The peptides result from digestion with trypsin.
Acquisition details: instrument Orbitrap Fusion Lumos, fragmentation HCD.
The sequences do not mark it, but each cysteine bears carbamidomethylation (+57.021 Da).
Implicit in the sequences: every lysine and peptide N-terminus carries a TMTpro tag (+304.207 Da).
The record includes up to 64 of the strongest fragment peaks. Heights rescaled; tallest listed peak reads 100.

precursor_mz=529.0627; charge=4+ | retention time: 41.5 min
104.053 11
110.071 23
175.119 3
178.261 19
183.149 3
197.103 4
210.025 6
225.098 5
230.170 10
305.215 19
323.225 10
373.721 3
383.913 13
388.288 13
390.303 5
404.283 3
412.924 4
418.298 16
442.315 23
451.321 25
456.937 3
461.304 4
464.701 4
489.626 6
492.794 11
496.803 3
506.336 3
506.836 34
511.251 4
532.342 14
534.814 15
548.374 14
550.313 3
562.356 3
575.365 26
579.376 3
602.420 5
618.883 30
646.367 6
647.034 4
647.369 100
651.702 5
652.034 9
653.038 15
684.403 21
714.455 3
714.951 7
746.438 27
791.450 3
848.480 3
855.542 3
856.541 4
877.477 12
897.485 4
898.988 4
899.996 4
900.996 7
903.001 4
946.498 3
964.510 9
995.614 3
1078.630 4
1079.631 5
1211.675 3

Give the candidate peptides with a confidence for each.
1. LNDVMSHEKK | 0.99

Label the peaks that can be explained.
104.053: imm(M); 110.071: imm(H); 197.103: int. SH-CO; 225.098: int. SH; 305.215: tag ion; 383.913: y4^3; 390.303: a1; 412.924: y5^3; 418.298: b1; 442.315: y2^2; 451.321: y1; 489.626: y7^3; 506.836: y3^2; 532.342: b2; 562.356: int. EK; 575.365: y4^2; 618.883: y5^2; 647.369: b3; 684.403: y6^2; 746.438: b4; 791.450: y8^2; 877.477: b5; 946.498: b6-H2O; 964.510: b6